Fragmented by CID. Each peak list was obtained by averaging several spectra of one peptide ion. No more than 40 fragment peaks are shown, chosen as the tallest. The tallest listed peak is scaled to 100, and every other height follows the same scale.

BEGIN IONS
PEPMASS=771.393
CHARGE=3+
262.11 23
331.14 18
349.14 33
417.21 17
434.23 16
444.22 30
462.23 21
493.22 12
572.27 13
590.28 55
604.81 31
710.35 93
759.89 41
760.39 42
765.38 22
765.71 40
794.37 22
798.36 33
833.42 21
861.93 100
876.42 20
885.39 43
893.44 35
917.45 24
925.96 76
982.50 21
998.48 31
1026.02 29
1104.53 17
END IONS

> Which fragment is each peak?
- y3+, 493.22
- y6+, 798.36
- y7+, 885.39
- y8+, 998.48
- y10++, 604.81
- y12++, 710.35
- y13++, 759.89
- y14++, 833.42
- y15++, 861.93
- y16++, 925.96
- y17++, 982.50
- y18++, 1026.02
- b2+, 262.11
- b3+, 349.14
- b4+, 462.23
- b5+, 590.28
- b7+, 794.37
- b8+, 893.44
- b10+, 1104.53
- y16-NH3++, 917.45
- b3-H2O+, 331.14
- b4-H2O+, 444.22
- b5-H2O+, 572.27
- b8-NH3+, 876.42
- a4+, 434.23
- p-H2O+++, 765.38
- p-NH3+++, 765.71
- y13++ isotope, 760.39

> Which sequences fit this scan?
FNSLQGFVPNPLLSPAHWC[Carbamidomethyl]K
Chance of being right: 99%